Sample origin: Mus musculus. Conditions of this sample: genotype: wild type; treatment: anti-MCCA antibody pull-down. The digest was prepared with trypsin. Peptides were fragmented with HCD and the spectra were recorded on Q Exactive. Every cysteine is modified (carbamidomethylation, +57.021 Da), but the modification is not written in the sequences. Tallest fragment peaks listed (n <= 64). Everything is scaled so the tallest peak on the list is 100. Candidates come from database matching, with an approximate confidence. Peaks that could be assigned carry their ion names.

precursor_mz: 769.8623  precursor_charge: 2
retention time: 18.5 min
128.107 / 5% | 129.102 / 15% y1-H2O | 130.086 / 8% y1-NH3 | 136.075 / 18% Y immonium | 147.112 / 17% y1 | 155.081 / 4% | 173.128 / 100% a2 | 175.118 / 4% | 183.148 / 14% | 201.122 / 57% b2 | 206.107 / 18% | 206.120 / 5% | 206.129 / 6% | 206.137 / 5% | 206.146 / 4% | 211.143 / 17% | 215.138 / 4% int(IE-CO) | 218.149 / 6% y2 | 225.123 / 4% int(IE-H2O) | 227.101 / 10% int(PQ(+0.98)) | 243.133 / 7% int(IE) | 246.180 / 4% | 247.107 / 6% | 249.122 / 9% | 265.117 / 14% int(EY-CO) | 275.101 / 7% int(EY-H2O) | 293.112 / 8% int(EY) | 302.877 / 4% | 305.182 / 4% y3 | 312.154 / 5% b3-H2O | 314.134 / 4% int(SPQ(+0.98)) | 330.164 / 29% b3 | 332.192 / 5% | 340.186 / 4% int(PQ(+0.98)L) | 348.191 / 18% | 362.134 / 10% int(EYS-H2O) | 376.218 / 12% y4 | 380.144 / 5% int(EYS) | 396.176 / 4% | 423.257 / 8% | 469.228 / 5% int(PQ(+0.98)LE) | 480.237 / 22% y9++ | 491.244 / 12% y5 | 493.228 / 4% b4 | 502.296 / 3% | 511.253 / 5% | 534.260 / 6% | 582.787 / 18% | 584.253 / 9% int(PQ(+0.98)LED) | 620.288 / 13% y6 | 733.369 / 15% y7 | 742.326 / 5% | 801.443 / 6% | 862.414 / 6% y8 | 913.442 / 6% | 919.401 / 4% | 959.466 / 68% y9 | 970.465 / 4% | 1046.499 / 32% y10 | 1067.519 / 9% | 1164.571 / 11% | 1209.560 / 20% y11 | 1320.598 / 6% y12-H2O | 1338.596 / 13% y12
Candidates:
1. SIEYSPQ(+0.98)LEDASAK (0.99)
Elemental formula: C66H103N15O27 | Theoretical neutral mass: 1537.7148 Da | Mass error: -3.1 ppm | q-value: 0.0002 | Protein match: Basement membrane-specific heparan sulfate proteoglycan core protein (Hspg2, Q05793) | Organism: Mus musculus | Precursor neutral mass: 1537.710 Da